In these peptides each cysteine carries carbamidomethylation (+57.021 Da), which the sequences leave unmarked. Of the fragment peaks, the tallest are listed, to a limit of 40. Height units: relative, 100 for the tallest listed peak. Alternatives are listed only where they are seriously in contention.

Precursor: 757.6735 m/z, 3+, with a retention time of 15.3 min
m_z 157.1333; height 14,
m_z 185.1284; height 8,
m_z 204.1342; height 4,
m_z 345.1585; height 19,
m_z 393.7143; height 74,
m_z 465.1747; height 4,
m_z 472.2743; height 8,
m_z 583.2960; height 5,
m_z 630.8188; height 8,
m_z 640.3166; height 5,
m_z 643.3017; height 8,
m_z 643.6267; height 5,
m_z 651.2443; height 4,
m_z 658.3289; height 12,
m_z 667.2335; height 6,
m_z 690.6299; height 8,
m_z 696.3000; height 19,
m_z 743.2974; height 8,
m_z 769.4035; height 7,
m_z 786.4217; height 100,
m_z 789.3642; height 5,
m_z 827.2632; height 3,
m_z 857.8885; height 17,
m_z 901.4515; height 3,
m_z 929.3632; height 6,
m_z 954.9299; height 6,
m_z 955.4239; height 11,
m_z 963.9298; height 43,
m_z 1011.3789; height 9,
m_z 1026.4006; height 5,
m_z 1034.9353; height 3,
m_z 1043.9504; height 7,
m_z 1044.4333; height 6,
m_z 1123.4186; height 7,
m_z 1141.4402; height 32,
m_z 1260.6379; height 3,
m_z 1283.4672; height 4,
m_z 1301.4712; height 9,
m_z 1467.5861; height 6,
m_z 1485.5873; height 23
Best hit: ALCPDHDSDSSGKDPRNSQGK
Conf.: probable, 90%
Precursor mass error: +0.2 ppm | Precursor neutral mass: 2269.999 Da
Marked peaks: 157.1333 [a(2)] | 185.1284 [b(2)] | 204.1342 [y(2)] | 345.1585 [b(3)] | 393.7143 [y(7)^2+] | 465.1747 [internal-PDHD] | 583.2960 [internal-PRNSQ] | 630.8188 [y(12)^2+] | 640.3166 [internal-PRNSQG] | 667.2335 [internal-PDHDSD] | 696.3000 [y(19)^3+] | 743.2974 [b(14)^2+] | 769.4035 [y(7)-NH3] | 786.4217 [y(7)] | 789.3642 [y(15)^2+] | 857.8885 [y(16)^2+] | 901.4515 [y(8)] | 954.9299 [y(18)-H2O^2+] | 955.4239 [y(18)-NH3^2+] | 963.9298 [y(18)^2+] | 1011.3789 [b(9)] | 1034.9353 [y(19)-H2O^2+] | 1043.9504 [y(19)^2+] | 1260.6379 [y(12)] | 1467.5861 [b(14)-H2O] | 1485.5873 [b(14)]

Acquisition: The sample under study is from Homo sapiens. Conditions of this sample: strain: U2OS; treatment: untreated; time: 0 h; extract: His10-SUMO-2 conjugate purification (denaturing). Proteins were subjected to digestion with trypsin. Precursor fragmentation: HCD.